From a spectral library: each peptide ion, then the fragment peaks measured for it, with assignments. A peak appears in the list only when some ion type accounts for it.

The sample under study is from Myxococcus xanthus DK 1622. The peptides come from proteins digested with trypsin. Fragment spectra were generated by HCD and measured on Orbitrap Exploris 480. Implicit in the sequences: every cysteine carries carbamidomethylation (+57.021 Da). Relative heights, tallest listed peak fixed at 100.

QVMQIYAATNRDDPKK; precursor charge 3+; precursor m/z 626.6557
260.107 -> 25 [internal MQ]
275.208 -> 6 [y2]
277.155 -> 11 [internal IY]
342.148 -> 13 [b3-NH3]
354.250 -> 6 [y3-H2O]
359.174 -> 13 [b3]
372.261 -> 100 [y3]
373.190 -> 5 [internal MQI]
470.207 -> 12 [b4-NH3]
522.776 -> 5 [y9²⁺]
558.299 -> 13 [y10²⁺]
582.312 -> 8 [b5-H2O]
583.295 -> 7 [b5-NH3]
620.653 -> 67 [prec-H2O³⁺]
639.826 -> 46 [y11²⁺]
696.367 -> 39 [y12²⁺]
744.850 -> 71 [b13-H2O²⁺]
751.397 -> 7 [y13-H2O²⁺]
751.886 -> 20 [y13-NH3²⁺]
760.396 -> 26 [y13²⁺]
825.917 -> 51 [y14²⁺]
857.432 -> 7 [b15-H2O²⁺]
1044.541 -> 5 [y9]
Probability: 0.99

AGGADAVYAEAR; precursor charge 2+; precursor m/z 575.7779
257.125 -> 9 [b4]
301.114 -> 14 [internal GGAD]
315.131 -> 5 [internal GADA]
354.141 -> 16 [b5-H2O]
372.152 -> 16 [b5]
375.201 -> 6 [y3]
425.181 -> 6 [b6-H2O]
443.185 -> 9 [b6]
446.234 -> 21 [y4]
514.264 -> 6 [a7]
542.264 -> 5 [b7]
567.275 -> 9 [prec-NH3²⁺]
592.265 -> 4 [y5-NH3]
609.300 -> 100 [y5]
690.365 -> 12 [y6-H2O]
708.368 -> 54 [y6]
779.406 -> 40 [y7]
894.431 -> 55 [y8]
965.476 -> 6 [y9]
1022.486 -> 10 [y10]
1079.522 -> 6 [y11]
Probability: 0.99